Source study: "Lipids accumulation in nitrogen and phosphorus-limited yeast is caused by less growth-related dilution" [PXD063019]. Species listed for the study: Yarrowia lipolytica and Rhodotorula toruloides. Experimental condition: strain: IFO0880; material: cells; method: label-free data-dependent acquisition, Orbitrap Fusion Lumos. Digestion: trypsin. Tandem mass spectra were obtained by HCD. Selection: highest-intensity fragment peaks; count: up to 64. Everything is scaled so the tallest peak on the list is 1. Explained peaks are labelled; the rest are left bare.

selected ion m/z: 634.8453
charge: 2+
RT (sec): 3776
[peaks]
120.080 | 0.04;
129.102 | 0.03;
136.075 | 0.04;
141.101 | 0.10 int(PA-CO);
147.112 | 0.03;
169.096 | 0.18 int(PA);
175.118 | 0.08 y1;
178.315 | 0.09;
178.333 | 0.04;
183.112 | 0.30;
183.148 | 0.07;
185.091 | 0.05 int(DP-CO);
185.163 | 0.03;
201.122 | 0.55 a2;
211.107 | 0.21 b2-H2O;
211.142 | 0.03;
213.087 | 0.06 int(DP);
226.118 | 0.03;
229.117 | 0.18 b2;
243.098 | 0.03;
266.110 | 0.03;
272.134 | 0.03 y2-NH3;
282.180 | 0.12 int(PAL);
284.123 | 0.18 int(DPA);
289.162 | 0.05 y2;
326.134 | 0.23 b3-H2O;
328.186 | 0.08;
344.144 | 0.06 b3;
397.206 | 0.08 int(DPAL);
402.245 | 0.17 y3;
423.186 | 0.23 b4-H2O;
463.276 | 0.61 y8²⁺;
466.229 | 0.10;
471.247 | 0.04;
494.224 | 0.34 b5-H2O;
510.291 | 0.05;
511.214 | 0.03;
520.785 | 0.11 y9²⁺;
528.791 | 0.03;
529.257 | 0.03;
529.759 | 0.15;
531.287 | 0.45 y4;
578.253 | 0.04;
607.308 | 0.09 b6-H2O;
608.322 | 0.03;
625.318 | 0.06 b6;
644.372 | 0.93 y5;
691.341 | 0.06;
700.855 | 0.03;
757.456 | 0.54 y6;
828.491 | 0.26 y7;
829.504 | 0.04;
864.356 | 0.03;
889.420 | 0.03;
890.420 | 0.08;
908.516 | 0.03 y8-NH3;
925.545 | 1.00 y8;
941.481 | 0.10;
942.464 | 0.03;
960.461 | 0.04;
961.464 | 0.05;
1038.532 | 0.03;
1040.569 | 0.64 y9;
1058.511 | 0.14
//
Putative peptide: EVDPALLELNR [confident]
Modifications: none | Chemical formula: C55H93N15O19 | Precursor error: -0.9 ppm | Intensity explained: 79% | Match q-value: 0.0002 | Measured neutral mass: 1267.676 Da